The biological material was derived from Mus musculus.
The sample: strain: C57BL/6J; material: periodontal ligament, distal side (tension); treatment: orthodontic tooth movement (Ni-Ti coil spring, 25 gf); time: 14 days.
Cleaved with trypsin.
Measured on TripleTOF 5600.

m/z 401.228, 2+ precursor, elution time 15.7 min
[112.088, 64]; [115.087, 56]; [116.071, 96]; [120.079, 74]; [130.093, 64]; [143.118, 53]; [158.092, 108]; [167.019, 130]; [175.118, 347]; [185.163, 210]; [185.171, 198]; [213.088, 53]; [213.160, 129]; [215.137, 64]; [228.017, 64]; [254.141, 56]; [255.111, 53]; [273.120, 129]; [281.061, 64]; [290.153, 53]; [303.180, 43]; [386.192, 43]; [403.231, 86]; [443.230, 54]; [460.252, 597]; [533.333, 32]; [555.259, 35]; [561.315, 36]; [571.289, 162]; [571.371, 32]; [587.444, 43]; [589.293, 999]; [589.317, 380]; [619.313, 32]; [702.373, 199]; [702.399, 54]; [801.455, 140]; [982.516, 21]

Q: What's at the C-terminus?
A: R, that is, arginine.

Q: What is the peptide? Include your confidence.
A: VIEGLDR 99%

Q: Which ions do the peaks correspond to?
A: 112.088 is imm. R-NH3; 158.092 is y1-NH3; 175.118 is y1; 185.163 is a2; 213.160 is b2; 273.120 is y2-NH3; 403.231 is y3; 443.230 is y4-NH3; 460.252 is y4; 571.289 is y5-H2O; 589.293 is y5; 702.373 is y6